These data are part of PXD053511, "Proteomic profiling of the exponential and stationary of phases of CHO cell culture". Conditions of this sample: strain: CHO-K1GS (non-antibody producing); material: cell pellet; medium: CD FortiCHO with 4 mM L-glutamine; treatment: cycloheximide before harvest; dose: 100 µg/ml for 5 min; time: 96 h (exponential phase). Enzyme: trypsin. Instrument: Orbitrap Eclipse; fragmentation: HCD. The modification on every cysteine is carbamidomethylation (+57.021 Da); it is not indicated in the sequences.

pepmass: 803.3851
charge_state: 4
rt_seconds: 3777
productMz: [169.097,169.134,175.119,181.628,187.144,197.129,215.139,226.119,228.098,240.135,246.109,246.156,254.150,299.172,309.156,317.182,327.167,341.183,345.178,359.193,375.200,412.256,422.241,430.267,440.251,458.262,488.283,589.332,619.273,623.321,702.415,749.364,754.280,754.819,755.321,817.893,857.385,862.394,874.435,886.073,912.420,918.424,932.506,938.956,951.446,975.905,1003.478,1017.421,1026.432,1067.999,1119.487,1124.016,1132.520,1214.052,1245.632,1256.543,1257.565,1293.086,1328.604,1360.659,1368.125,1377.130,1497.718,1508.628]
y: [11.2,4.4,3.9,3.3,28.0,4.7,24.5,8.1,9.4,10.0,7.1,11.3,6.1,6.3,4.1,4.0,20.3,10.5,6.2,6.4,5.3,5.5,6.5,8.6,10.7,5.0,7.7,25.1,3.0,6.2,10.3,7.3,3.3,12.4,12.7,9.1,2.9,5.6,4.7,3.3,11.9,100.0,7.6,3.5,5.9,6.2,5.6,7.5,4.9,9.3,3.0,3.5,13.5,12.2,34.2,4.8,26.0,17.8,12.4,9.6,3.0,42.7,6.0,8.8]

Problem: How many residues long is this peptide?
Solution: 29 residues in total.

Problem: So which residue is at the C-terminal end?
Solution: Arginine [R].

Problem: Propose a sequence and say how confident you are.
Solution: LTGSVPAASYEEEELHHDPSEETLTIEAR [almost certain, 99%]

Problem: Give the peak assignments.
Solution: 169.097 (int. PA) | 175.119 (y1) | 187.144 (a2) | 197.129 (b2-H2O) | 215.139 (b2) | 228.098 (int. TGS-H2O) | 240.135 (int. PAA) | 246.109 (int. TGS) | 246.156 (y2) | 254.150 (b3-H2O) | 327.167 (int. PAAS) | 341.183 (b4-H2O) | 345.178 (int. TGSV) | 359.193 (b4) | 375.200 (y3) | 430.267 (a5) | 440.251 (b5-H2O) | 458.262 (b5) | 488.283 (y4) | 589.332 (y5) | 619.273 (int. PAASYE) | 623.321 (y11++) | 702.415 (y6) | 749.364 (y13++) | 817.893 (y14++) | 862.394 (y22+++) | 874.435 (y15++) | 886.073 (y23+++) | 918.424 (y24+++) | 932.506 (y8) | 938.956 (y16++) | 951.446 (y25+++) | 1003.478 (y17++) | 1067.999 (y18++) | 1124.016 (y19-NH3++) | 1132.520 (y19++) | 1214.052 (y20++) | 1245.632 (y11) | 1257.565 (y21++) | 1293.086 (y22++) | 1328.604 (y23++) | 1360.659 (y12) | 1368.125 (y24-H2O++) | 1377.130 (y24++) | 1497.718 (y13)

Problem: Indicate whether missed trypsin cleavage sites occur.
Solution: No missed cleavages.

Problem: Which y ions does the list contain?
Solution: y1, y2, y3, y4, y5, y6, y8, y11, y12, y13, y14, y15, y16, y17, y18, y19, y20, y21, y22, y23, y24 and y25.